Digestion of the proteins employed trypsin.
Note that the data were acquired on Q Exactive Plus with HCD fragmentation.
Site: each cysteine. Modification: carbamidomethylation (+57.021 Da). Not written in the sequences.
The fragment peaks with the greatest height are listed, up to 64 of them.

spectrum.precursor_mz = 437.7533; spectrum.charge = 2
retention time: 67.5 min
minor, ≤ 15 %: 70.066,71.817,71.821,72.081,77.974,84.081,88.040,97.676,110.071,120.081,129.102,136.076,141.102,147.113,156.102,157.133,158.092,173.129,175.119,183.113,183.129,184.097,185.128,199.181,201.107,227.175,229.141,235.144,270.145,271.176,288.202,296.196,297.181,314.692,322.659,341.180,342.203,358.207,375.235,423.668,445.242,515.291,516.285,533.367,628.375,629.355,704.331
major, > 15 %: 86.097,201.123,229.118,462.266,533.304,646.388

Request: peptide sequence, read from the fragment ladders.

The precursor ion (m/z 437.7533, charge 2+) has a neutral mass of 873.492 Da.

Here is the y series, read from the C-terminus and starting from water plus a proton (19.018):
y1 175.119: +156.101 = R
y2 288.202: +113.083 = L/I
y3 375.235: +87.033 = S
y4 462.266: +87.031 = S
y5 533.304: +71.038 = A
y6 646.388: +113.084 = L/I
From the final y ion to the full peptide (MH+): 228.11 = a gap consistent with D + L/I, or E + V, or M + P

b ions: N-terminus first, starting mass one proton (1.007):
b2 229.118: +228.111 = a gap consistent with D + L/I, or E + V, or M + P
b3 342.203: +113.085 = L/I

These singly charged ions give only part of the sequence: {228.111}LASSLR. Any L could be I.

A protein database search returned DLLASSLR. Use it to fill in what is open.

- DL: calculated 228.111, observed 228.111
Calculated mass 873.492 Da; observed 873.492 Da.

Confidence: 99%
What each peak is: 175.119 y1 +R; 288.202 y2 +L; 375.235 y3 +S; 462.266 y4 +S; 533.304 y5 +A; 646.388 y6 +L; 229.118 b2 +DL; 342.203 b3 +L; 158.092 y1-17; 271.176 y2-17; 358.207 y3-17; 445.242 y4-17; 515.291 y5-18; 628.375 y6-18; 629.355 y6-17; 314.692 y6-18^2+; 88.040 a1; 201.123 a2; 157.133 int. LA-28; 185.128 int. LA; 199.181 int. LL-28; 227.175 int. LL; 86.097 L/I immonium